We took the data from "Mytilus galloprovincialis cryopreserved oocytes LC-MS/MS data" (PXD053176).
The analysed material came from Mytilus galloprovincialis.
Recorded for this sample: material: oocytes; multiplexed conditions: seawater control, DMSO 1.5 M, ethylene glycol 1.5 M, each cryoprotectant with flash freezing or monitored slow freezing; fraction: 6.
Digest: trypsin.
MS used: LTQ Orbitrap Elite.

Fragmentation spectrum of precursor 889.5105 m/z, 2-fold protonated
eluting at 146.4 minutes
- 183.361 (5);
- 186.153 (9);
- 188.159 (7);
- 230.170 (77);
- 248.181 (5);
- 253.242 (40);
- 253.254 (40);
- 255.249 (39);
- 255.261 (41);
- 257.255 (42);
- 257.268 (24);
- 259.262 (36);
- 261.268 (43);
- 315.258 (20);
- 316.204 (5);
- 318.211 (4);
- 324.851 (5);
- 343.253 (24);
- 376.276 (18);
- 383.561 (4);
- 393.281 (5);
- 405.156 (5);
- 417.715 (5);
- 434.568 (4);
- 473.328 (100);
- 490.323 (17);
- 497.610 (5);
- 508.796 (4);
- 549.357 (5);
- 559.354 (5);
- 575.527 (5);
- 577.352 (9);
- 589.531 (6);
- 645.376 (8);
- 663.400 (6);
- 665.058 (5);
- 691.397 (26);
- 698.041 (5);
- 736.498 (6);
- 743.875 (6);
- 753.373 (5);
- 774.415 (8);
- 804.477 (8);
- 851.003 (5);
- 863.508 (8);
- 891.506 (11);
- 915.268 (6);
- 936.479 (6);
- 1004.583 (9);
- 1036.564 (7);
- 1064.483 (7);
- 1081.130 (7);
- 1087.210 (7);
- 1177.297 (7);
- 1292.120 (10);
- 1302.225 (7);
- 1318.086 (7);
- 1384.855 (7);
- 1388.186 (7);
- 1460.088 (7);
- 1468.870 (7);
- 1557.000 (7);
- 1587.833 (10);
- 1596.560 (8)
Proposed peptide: (tmt)-LFSNLSLADDPK(tmt)
Assignment confidence: high
PTMs: a TMT 6/10/11-plex tag on the N-terminus and a TMT 6/10/11-plex tag on K12
Theoretical neutral mass: 1777.0027 Da
Precursor mass error: +2.1 ppm
From protein: Glutamate carboxypeptidase 2 (MGAL_10B071643, A0A8B6F005)
Position in protein: 43-54
Species: Mytilus galloprovincialis
Ion assignments: 376.276 = y(1), 473.328 = y(2), 774.415 = y(5), 343.253 = b(1), 490.323 = b(2), 577.352 = b(3), 691.397 = b(4), 804.477 = b(5), 891.506 = b(6), 1004.583 = b(7), 315.258 = a(1), 549.357 = a(3), 663.400 = a(4), 230.170 = tag ion